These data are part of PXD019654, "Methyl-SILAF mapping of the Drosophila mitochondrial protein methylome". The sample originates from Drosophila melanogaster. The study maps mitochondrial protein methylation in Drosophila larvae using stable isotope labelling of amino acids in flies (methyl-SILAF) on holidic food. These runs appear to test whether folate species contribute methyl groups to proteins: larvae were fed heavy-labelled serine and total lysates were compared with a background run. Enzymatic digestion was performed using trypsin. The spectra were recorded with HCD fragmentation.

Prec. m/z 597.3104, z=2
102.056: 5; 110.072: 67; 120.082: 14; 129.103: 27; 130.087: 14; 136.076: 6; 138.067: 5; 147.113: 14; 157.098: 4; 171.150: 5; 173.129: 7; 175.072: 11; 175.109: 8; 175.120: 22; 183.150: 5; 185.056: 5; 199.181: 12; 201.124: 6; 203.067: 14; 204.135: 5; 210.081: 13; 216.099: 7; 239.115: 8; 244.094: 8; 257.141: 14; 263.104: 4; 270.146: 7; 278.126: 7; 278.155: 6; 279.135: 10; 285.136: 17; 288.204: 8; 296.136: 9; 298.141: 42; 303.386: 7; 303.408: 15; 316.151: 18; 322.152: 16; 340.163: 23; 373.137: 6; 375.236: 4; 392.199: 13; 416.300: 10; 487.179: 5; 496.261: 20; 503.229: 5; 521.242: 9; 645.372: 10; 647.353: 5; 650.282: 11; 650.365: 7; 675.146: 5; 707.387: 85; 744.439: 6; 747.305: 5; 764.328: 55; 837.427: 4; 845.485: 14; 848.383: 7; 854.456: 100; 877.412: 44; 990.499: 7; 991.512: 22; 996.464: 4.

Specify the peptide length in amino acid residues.
Peptide length = 10 residues.

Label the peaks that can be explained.
  175.120 y1 +R
  375.236 y3 +TV
  650.365 y5 +FQ
  707.387 y6 +G
  854.456 y7 +F
  991.512 y8 +H
  496.261 y8²⁺
  340.163 b3 +TTH
  837.427 y7-NH3
  322.152 b3-H2O
  175.109 a2
  173.129 TV-CO internal
  201.124 TV internal
  239.115 TH internal
  257.141 HF-CO internal
  285.136 HF internal
  110.072 H immonium
  120.082 F immonium

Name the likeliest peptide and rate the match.
TTHFGFQTVR [very strong, 99%]
Likely interfering peptide: FDADKDGVVTVNDIRK [z=3] - y1 147.113, b2 263.104, y3 416.300, y5 645.372, y6 744.439, y7 845.485, b8 848.383